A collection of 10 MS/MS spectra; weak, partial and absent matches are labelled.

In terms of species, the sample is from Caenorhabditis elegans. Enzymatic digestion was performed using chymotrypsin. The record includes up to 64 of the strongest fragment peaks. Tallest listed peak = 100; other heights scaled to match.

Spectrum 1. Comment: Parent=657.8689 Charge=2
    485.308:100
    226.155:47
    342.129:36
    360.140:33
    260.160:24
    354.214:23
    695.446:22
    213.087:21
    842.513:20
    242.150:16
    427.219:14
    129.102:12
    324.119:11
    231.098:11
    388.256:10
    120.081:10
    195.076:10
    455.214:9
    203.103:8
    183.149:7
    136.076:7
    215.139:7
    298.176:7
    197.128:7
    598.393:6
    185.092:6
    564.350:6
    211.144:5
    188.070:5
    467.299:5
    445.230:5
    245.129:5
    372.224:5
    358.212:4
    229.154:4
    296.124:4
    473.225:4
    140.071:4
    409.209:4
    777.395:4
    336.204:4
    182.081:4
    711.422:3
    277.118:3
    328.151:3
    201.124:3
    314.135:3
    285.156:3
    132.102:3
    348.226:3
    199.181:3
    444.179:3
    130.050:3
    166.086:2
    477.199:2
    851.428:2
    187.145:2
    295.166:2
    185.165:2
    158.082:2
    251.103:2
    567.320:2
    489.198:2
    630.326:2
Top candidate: ETEIFPIPKQL
Match confidence: 99%
Modifications: none
Share of listed intensity explained: 72%
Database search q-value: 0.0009
Order not shown by the fragments: E1-T2
What each peak is:
- immonium F, 120.081
- y1, 132.102
- internal PI-CO, 183.149
- a2, 203.103
- internal PI, 211.144
- b2-H2O, 213.087
- internal PK, 226.155
- b2, 231.098
- y2-H2O, 242.150
- internal FP, 245.129
- y2, 260.160
- b3-H2O, 342.129
- y6²⁺, 348.226
- internal PKQ, 354.214
- internal IFP, 358.212
- b3, 360.140
- y3, 388.256
- a4, 445.230
- b4-H2O, 455.214
- y4-H2O, 467.299
- b4, 473.225
- y4, 485.308
- internal PIPKQ, 564.350
- y5, 598.393
- y6, 695.446
- y7, 842.513

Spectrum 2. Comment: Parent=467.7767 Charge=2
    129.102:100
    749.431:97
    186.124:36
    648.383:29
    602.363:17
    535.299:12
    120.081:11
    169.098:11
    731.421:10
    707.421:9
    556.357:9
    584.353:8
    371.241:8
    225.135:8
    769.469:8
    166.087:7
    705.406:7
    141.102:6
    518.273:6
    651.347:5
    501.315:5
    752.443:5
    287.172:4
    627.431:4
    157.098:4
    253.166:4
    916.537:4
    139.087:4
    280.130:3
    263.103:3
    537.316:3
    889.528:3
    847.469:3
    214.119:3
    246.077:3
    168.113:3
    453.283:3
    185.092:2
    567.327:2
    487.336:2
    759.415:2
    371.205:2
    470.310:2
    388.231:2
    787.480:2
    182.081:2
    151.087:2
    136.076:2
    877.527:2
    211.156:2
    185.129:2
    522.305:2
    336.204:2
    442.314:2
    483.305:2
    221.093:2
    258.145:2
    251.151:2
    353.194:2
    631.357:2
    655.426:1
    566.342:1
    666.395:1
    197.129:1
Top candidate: GKTIRVNF
Match confidence: 99%
Modifications: none
Share of listed intensity explained: 54%
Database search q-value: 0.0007
Order not shown by the fragments: none
What each peak is:
- immonium F, 120.081
- y1, 166.087
- b2-H2O, 168.113
- b2-NH3, 169.098
- b2, 186.124
- internal VN, 214.119
- y2-NH3, 263.103
- y2, 280.130
- b3, 287.172
- internal TIR, 371.241
- internal TIRV, 470.310
- internal IRVN, 483.305
- y4-NH3, 518.273
- y4, 535.299
- b5, 556.357
- a6, 627.431
- y5-NH3, 631.357
- y5, 648.383
- b6, 655.426
- y6-H2O, 731.421
- y6, 749.431
- b7-NH3, 752.443
- b7, 769.469
- y7, 877.527

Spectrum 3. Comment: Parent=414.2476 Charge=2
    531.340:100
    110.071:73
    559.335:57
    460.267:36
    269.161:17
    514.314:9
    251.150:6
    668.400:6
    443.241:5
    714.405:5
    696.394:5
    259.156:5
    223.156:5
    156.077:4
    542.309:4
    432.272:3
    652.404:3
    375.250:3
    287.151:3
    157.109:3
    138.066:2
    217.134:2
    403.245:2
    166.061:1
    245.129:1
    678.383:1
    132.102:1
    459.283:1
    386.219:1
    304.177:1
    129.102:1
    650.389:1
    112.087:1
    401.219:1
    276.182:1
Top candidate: RFVGVHL
Match confidence: 99%
Modifications: none
Share of listed intensity explained: 88%
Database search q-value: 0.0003
Order not shown by the fragments: R1-F2
What each peak is:
- immonium H, 110.071
- immonium R-NH3, 112.087
- y1, 132.102
- y2-H2O, 251.150
- y2, 269.161
- a2, 276.182
- b2-NH3, 287.151
- b2, 304.177
- a3, 375.250
- b3-NH3, 386.219
- b3, 403.245
- a4, 432.272
- b4-NH3, 443.241
- b4, 460.267
- a5, 531.340
- b5-NH3, 542.309
- b5, 559.335
- a6, 668.400
- b6-H2O, 678.383
- b6, 696.394

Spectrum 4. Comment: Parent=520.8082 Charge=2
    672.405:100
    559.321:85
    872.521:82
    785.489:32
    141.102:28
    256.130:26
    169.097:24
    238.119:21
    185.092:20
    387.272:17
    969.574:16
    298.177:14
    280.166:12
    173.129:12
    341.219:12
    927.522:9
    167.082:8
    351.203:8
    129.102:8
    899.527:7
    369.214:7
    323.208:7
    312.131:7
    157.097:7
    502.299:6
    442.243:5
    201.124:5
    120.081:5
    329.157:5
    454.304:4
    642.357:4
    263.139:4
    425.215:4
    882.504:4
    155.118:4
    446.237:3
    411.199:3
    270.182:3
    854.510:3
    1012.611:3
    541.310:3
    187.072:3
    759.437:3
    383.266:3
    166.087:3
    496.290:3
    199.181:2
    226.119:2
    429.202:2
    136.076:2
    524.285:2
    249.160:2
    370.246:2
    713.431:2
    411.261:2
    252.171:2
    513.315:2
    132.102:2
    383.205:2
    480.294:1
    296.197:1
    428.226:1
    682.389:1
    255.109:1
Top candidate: APSIIGDRVL
Match confidence: 99%
Modifications: none
Share of listed intensity explained: 83%
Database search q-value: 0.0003
Order not shown by the fragments: R8-V9
What each peak is:
- y1, 132.102
- a2, 141.102
- internal PS-CO, 157.097
- internal PS-H2O, 167.082
- b2, 169.097
- internal SI-CO, 173.129
- internal PS, 185.092
- internal SI, 201.124
- b3-H2O, 238.119
- b3, 256.130
- y5²⁺, 280.166
- internal PSI, 298.177
- internal GDR, 329.157
- a4, 341.219
- b4-H2O, 351.203
- b4, 369.214
- y3-NH3, 370.246
- y3, 387.272
- internal PSII, 411.261
- internal GDRV, 428.226
- internal IGDR, 442.243
- y4, 502.299
- y5-H2O, 541.310
- y5, 559.321
- y6, 672.405
- y7, 785.489
- y8-H2O, 854.510
- y8, 872.521
- y9, 969.574

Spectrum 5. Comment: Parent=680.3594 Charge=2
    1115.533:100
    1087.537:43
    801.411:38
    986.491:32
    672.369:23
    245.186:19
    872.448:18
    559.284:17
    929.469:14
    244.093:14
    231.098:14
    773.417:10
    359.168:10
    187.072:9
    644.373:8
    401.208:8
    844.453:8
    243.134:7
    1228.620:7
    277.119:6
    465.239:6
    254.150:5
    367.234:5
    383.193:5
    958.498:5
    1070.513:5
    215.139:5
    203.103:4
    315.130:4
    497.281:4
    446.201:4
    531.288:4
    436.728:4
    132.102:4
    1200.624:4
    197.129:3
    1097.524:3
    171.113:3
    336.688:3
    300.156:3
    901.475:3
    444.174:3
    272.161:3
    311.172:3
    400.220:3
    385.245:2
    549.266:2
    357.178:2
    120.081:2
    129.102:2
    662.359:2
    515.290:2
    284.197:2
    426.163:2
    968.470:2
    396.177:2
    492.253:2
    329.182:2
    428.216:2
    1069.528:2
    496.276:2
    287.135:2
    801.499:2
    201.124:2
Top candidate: RSDSIIEAGGELL
Match confidence: 99%
Modifications: none
Share of listed intensity explained: 82%
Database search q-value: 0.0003
Order not shown by the fragments: R1-D3
What each peak is:
- y1, 132.102
- internal GE, 187.072
- internal SI, 201.124
- internal IE-CO, 215.139
- internal IE, 243.134
- internal GGE, 244.093
- y2, 245.186
- internal GEL, 300.156
- internal EAGG, 315.130
- b6²⁺, 336.688
- internal GGEL, 357.178
- b3, 359.168
- b7²⁺, 401.208
- b8-NH3²⁺, 428.216
- b8²⁺, 436.728
- b4, 446.201
- b9²⁺, 465.239
- a5, 531.288
- b11-H2O²⁺, 549.266
- b5, 559.284
- a6, 644.373
- b6, 672.369
- a7, 773.417
- b7, 801.411
- a8, 844.453
- b8, 872.448
- a9, 901.475
- b9, 929.469
- a10, 958.498
- b10, 986.491
- a11, 1087.537
- b11-H2O, 1097.524
- b11, 1115.533
- a12, 1200.624
- b12, 1228.620

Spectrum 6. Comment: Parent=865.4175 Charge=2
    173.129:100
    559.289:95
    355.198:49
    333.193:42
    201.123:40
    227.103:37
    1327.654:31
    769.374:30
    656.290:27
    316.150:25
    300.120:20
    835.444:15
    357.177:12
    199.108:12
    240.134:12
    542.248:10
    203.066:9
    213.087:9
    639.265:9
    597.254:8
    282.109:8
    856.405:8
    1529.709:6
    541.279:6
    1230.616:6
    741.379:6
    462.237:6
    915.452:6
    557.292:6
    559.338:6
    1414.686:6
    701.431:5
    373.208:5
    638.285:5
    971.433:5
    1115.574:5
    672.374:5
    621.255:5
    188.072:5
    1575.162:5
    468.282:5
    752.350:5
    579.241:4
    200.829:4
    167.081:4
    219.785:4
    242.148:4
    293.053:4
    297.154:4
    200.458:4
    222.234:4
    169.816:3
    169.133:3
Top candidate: SIDSPDSLENIPEKW
Match confidence: 99%
Modifications: none
Share of listed intensity explained: 77%
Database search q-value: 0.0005
Order not shown by the fragments: S1-I2, P5-D6, S7-L8, E9-N10, K14-W15
What each peak is:
- a2, 173.129
- internal PE-CO, 199.108
- b2, 201.123
- internal DS, 203.066
- internal PD, 213.087
- internal PE, 227.103
- internal DSP-H2O, 282.109
- internal DSP, 300.120
- b3, 316.150
- y2, 333.193
- internal PEK, 355.198
- internal LEN, 357.177
- y3, 462.237
- internal IPEK, 468.282
- y4-H2O, 541.279
- internal PDSLE, 542.248
- y4, 559.289
- b6-H2O, 597.254
- internal PDSLEN, 656.290
- y5, 672.374
- p-H2O²⁺, 856.405
- y7, 915.452
- y9, 1115.574
- y11, 1327.654
- y12, 1414.686
- y13, 1529.709

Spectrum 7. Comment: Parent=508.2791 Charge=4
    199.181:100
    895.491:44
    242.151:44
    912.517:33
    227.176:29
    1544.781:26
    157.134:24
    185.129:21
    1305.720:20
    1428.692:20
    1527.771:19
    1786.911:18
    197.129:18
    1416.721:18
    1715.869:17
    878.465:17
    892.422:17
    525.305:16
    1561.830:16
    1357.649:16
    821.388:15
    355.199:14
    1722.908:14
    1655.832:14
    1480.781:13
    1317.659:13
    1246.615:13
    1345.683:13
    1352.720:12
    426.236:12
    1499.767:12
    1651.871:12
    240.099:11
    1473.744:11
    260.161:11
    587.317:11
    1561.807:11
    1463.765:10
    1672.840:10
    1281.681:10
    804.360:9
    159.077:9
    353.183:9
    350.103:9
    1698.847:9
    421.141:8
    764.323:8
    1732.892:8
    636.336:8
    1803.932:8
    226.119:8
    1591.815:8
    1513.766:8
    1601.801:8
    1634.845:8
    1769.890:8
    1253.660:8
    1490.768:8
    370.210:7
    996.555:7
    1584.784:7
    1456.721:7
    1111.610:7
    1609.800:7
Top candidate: ILASM(ox)DKTNKPEKAVQQL
Match confidence: 60%
Could also be: none of these (confidence 40%)
What each peak is:
- a2, 199.181
- b2, 227.176
- y2-H2O, 242.151
- y2, 260.161
- internal SM(ox)D, 350.103
- internal KPE, 355.199
- y3-H2O, 370.210
- internal ASM(ox)D, 421.141
- internal PEKA, 426.236
- internal PEKAV, 525.305
- y8-NH3, 895.491
- y8, 912.517
- y15-NH3, 1715.869
- y15, 1732.892
- y16-NH3, 1786.911
- y16, 1803.932

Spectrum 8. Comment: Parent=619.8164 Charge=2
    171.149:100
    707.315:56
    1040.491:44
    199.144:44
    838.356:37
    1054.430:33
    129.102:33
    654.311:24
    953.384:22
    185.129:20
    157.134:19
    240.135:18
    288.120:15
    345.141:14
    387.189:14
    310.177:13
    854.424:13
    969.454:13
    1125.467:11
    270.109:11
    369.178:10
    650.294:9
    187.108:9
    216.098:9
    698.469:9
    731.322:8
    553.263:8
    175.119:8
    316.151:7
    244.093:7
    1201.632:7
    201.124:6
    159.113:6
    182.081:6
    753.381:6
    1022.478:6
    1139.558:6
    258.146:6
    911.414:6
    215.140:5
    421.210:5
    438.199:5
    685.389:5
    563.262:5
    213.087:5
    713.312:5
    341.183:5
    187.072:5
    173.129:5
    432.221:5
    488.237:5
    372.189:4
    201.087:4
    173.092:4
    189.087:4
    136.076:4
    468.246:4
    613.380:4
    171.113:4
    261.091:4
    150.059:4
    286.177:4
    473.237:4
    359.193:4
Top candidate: VVADTVTNEKY
Match confidence: 99%
Modifications: none
Share of listed intensity explained: 45%
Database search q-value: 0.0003
Order not shown by the fragments: N8-E9
What each peak is:
- immonium Y, 136.076
- a2, 171.149
- y1, 182.081
- b2, 199.144
- internal ADT-H2O, 270.109
- internal ADT, 288.120
- y2, 310.177
- internal DTV, 316.151
- internal TNE, 345.141
- internal NEK, 372.189
- internal VADT, 387.189
- y3-H2O, 421.210
- b5-H2O, 468.246
- internal TNEK, 473.237
- y4, 553.263
- y5, 654.311
- y6, 753.381
- y7, 854.424
- y8, 969.454
- y9-H2O, 1022.478
- y9, 1040.491
- y10, 1139.558

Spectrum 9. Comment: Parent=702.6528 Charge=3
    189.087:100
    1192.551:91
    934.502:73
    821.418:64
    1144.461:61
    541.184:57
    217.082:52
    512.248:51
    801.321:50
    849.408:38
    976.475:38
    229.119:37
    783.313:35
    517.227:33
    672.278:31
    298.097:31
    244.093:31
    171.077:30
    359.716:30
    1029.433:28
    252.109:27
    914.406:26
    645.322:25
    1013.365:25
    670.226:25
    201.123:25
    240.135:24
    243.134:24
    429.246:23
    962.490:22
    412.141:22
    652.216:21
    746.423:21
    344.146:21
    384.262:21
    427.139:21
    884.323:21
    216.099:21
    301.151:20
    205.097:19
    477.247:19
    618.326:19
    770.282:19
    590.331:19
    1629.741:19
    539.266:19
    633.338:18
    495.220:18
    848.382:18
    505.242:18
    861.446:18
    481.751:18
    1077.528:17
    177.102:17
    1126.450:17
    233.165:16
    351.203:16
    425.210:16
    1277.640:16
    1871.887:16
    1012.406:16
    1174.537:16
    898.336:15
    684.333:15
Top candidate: SEKGDKGFLDDIEC(cam)HNEL
Match confidence: 99%
Modifications: carbamidomethylation on C14
Share of listed intensity explained: 72%
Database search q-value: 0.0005
Order not shown by the fragments: S1-E2, K3-D5, G7-F8, H15-L18
What each peak is:
- internal GF-CO, 177.102
- a2, 189.087
- internal LD-CO, 201.123
- internal GF, 205.097
- internal NE-CO, 216.099
- b2, 217.082
- internal LD, 229.119
- y2-H2O, 243.134
- internal NE, 244.093
- internal HN, 252.109
- internal C(cam)H, 298.097
- internal KGD, 301.151
- internal LDD, 344.146
- internal C(cam)HN, 412.141
- b8²⁺, 425.210
- internal EC(cam)H, 427.139
- internal KGDK, 429.246
- b9²⁺, 481.751
- y4-NH3, 495.220
- y4, 512.248
- b5, 517.227
- b10²⁺, 539.266
- internal EC(cam)HN, 541.184
- b6, 645.322
- y5, 672.278
- b7-H2O, 684.333
- y6-H2O, 783.313
- y6, 801.321
- a8, 821.418
- b8, 849.408
- y7, 914.406
- a9, 934.502
- b9, 962.490
- y8-NH3, 1012.406
- y8, 1029.433
- b10, 1077.528
- y9-H2O, 1126.450
- y9, 1144.461
- b11-H2O, 1174.537
- b11, 1192.551

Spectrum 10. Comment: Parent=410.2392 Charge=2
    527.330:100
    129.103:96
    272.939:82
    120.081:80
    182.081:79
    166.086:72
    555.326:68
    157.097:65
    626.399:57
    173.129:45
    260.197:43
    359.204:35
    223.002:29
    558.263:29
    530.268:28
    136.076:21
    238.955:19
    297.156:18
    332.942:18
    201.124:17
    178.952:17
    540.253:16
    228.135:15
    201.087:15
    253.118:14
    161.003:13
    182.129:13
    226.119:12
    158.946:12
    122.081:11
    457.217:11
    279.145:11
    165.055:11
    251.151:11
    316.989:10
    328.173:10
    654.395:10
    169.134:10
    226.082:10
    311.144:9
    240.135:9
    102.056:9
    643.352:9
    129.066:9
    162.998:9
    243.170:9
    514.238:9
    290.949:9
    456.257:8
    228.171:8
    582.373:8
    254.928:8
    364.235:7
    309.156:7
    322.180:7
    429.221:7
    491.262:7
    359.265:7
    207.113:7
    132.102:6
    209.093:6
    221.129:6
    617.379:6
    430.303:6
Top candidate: TTRPVVF
Match confidence: 98%
Modifications: none
Share of listed intensity explained: 31%
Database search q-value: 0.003
Order not shown by the fragments: none
What each peak is:
- immonium F, 120.081
- y1, 166.086
- b3, 359.204
- b4, 456.257
- a5, 527.330
- b5, 555.326
- y5, 617.379
- a6, 626.399
- b6, 654.395